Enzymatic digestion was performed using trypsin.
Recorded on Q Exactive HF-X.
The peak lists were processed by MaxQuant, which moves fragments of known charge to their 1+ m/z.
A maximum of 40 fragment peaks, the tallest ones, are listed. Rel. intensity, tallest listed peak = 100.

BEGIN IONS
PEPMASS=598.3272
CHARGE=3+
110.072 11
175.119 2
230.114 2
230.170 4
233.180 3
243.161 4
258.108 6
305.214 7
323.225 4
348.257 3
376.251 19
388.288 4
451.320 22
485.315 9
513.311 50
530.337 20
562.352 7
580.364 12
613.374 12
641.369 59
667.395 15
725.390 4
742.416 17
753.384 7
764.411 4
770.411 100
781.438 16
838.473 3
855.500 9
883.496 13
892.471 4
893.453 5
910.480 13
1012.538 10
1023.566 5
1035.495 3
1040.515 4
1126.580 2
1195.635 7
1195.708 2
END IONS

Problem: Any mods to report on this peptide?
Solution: Yes. On the peptide: a TMTpro tag on the N-terminus and a TMTpro tag on K10.

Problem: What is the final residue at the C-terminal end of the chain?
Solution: K = lysine.

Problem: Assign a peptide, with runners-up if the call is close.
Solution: [+304.2071]-AHQEIENSEK[+304.2071]
Confidence: near certain, 99%

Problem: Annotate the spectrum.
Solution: 110.07 imm(H), 230.11 internal-QE-CO, 258.11 internal-QE, 305.21 tag ion, 348.26 a1, 376.25 b1, 451.32 y1, 485.32 a2, 513.31 b2, 562.35 y2-H2O, 580.36 y2, 613.37 a3, 641.37 b3, 667.40 y3, 742.42 a4, 753.38 b4-NH3, 764.41 y4-NH3, 770.41 b4, 781.44 y4, 855.50 a5, 883.50 b5, 892.47 y5-H2O, 893.45 y5-NH3, 910.48 y5, 1012.54 b6, 1023.57 y6, 1126.58 b7

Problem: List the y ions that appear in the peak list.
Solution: y1, y2, y3, y4, y5 and y6.

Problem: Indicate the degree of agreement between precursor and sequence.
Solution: Calculation gives m/z 598.3277, hence an error of -0.8 ppm.